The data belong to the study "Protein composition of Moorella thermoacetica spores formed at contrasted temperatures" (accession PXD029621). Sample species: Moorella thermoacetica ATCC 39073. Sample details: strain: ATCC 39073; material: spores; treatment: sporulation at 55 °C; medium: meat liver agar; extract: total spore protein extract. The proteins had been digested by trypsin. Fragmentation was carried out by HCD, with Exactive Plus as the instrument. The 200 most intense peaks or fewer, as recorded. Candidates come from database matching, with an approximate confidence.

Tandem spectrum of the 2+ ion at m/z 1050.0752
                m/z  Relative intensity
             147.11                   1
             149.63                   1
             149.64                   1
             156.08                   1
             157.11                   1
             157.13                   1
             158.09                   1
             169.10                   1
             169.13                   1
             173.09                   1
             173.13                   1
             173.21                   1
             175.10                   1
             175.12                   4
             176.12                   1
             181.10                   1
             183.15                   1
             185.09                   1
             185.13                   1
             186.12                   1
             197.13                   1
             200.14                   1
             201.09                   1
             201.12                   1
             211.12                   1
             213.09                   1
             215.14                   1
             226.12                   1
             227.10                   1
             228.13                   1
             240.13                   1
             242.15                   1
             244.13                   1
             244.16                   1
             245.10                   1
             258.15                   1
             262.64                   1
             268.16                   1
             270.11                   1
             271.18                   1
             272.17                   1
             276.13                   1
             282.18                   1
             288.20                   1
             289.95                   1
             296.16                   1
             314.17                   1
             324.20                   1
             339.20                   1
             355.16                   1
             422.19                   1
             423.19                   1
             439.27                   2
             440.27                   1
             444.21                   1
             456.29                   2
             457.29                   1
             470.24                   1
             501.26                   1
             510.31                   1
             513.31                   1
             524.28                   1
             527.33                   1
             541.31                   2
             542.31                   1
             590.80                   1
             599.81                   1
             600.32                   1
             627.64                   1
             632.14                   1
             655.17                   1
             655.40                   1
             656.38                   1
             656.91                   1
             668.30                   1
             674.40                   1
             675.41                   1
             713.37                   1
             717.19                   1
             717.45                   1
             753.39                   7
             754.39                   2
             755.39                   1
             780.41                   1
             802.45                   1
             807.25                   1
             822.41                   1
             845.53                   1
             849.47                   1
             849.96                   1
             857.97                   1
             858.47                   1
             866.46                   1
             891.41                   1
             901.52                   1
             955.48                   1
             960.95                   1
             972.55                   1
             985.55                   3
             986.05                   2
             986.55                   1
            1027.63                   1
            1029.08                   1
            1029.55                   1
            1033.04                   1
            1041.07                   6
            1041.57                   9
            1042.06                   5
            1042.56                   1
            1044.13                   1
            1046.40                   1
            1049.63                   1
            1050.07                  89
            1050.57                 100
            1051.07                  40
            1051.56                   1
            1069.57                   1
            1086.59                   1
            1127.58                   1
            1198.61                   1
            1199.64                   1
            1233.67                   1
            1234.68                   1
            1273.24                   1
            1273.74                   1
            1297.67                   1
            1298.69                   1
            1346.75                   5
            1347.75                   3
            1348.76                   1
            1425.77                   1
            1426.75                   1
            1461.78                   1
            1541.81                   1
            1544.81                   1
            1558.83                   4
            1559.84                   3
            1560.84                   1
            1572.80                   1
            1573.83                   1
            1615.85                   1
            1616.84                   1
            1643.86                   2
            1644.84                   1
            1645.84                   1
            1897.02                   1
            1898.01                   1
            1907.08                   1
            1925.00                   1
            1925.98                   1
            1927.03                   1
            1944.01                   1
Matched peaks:
y1 +R	175.12
y2 +I	288.20
y4 +PA	456.29
y5 +A	527.33
y6 +F	674.40
y7 +Q	802.45
y8 +V	901.52
y9 +A	972.55
y10 +N	1086.59
y11 +F	1233.67
y12 +L	1346.75
y13 +D	1461.78
y14 +P	1558.83
y15(2+) +R	857.97
y18(2+) +ALA	985.55
b2 +EA	201.09
b3 +L	314.17
b5 +AR	541.31
b7 +PD	753.39
b8 +L	866.46
b10 +FN	1127.58
b11 +A	1198.61
b11(2+)	599.81
b12 +V	1297.67
b13 +Q	1425.77
b13(2+)	713.37
b14 +F	1572.80
b15 +A	1643.86
b15(2+)	822.41
b18 +PAI	1925.00
y1-H2O	157.11
y1-NH3	158.09
y2-NH3	271.18
y4-NH3	439.27
y5-NH3	510.31
y10-NH3	1069.57
y14-NH3	1541.81
y15-NH3(2+)	849.47
b3-H2O	296.16
b5-NH3	524.28
b11-H2O(2+)	590.80
a2	173.09
a5	513.31
a14	1544.81
a15	1615.85
a18	1897.02
precursor-H2O(2+)	1041.07
precursor-NH3(2+)	1041.57
precursor(2+)	1050.07
AL-CO internal	157.13
AP internal	169.10
PD-CO internal	185.09
AL internal	185.13
VQ-CO internal	200.14
PD internal	213.09
VQ internal	228.13
APA internal	240.13
QF internal	276.13
PAI internal	282.18
y1 iso1	176.12
y4-NH3 iso1	440.27
y4 iso1	457.29
b5 iso1	542.31
b11(2+) iso1	600.32
b7 iso1	754.39
b7 iso2	755.39
y15(2+) iso1	858.47
precursor-NH3(2+) iso1	1042.06
precursor-NH3(2+) iso2	1042.56
precursor(2+) iso1	1050.57
precursor(2+) iso2	1051.07
y12 iso1	1347.75
y12 iso2	1348.76
y14 iso1	1559.84
y14 iso2	1560.84
a15 iso1	1616.84
a18 iso1	1898.01
Possible peptides:
1) EALARPDLFNAVQFAPAIR 99%
Molecular formula: C96H151N27O26
Theoretical neutral mass: 2098.1324 Da
Error: +1.7 ppm
Bond coverage: 17 of 18
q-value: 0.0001
From protein: Ferredoxin hydrogenase (Moth_1883, Q2RHA6)
Protein positions: 95-113
Order not shown by the fragments: P16-A17